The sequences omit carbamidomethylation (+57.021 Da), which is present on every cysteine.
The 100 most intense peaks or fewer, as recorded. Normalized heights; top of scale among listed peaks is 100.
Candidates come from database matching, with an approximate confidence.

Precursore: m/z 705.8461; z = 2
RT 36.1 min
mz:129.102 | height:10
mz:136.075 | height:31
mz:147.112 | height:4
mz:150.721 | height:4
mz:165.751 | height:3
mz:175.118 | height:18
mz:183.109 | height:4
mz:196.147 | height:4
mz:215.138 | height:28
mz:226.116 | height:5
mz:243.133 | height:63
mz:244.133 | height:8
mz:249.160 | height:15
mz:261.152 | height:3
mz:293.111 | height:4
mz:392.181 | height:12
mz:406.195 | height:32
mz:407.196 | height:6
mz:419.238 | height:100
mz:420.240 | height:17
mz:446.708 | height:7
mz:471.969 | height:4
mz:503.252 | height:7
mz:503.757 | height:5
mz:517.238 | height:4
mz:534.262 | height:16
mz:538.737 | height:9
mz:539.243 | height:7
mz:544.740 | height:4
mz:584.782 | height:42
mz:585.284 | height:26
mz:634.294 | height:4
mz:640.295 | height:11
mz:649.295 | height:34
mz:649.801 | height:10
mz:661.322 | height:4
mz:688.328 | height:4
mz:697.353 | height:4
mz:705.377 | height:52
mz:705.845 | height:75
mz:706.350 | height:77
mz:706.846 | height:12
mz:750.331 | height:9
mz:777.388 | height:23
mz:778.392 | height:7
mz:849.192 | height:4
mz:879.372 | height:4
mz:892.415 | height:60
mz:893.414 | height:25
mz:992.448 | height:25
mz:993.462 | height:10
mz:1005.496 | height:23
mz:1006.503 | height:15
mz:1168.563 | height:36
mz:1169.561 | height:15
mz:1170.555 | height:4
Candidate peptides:
1. LEYIDKDDPFR (firm)
Elemental formula: C64H95N15O21
Intensity explained: 82%
Source protein: Structural maintenance of chromosomes protein 4 (smc-4, Q20060)
Position in protein: 1248-1258
Species: Caenorhabditis elegans
Observed mass: 1409.678 Da
Order taken from the database: L1-E2, P9-F10
Explained peaks:
Y immonium: 136.075
y(1): 175.118
a(2): 215.138
b(2): 243.133
internal EY: 293.111
internal YID: 392.181
b(3): 406.195
b(3) 13C: 407.196
y(3): 419.238
y(3) 13C: 420.240
y(7)++: 446.708
y(8)++: 503.252
y(8)++ 13C: 503.757
y(4)-NH3: 517.238
y(4): 534.262
y(9)++: 584.782
y(9)++ 13C: 585.284
b(5): 634.294
y(10)-H2O++: 640.295
y(5): 649.295
parent++: 705.845
parent++ 13C: 706.350
parent++ 13C2: 706.846
y(6): 777.388
y(6) 13C: 778.392
y(7): 892.415
y(7) 13C: 893.414
b(8): 992.448
y(8): 1005.496
y(8) 13C: 1006.503
y(9): 1168.563
y(9) 13C: 1169.561
y(9) 13C2: 1170.555

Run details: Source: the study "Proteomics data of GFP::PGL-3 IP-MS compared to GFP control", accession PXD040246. Sample origin: Caenorhabditis elegans. Conditions of this sample: material: embryos; treatment: heat stress (26 °C); extract: GFP-Trap immunoprecipitation. The proteins underwent trypsin digestion. Data were collected with HCD fragmentation on Orbitrap Exploris 480.